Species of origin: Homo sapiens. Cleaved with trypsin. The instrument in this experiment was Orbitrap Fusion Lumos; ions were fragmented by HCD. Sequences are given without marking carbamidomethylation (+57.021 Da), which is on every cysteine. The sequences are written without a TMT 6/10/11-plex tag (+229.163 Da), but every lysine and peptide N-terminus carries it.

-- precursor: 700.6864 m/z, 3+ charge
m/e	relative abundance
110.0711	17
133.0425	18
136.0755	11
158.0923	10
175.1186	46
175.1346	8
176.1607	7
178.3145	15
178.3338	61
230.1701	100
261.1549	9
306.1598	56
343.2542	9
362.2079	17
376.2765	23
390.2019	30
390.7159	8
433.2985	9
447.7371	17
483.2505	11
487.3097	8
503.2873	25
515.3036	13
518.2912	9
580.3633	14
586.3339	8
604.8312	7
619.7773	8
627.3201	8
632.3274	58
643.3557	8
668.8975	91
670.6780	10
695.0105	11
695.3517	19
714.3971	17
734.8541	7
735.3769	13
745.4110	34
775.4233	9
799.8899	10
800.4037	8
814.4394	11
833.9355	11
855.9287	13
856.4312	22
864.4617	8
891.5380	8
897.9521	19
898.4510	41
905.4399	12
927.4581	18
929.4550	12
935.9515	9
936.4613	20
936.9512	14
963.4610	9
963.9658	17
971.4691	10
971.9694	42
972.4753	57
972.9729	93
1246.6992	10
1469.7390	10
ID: CIELCCGSVKEMR [near certain]
Modified residues: only the fixed ones; Formula: C80[13C]8H152N22[15N]2O26S4; Error: -1.3 ppm; Intensity explained: 39%; Species: Homo sapiens
Matched peaks: 133.04: C(cam) immonium | 158.09: y1-NH3 | 175.12: y1 | 230.17: whole tag | 306.16: y2 | 362.21: a1 | 390.20: b1 | 503.29: b2 | 518.29: y7²⁺ | 632.33: b3 | 695.01: precursor-NH3³⁺ | 745.41: b4 | 775.42: y4-NH3 | 855.93: y12²⁺ | 856.43: y12²⁺ isotope | 891.54: y5 | 897.95: b11²⁺ | 905.44: b5 | 963.46: b12²⁺ | 963.97: b12²⁺ isotope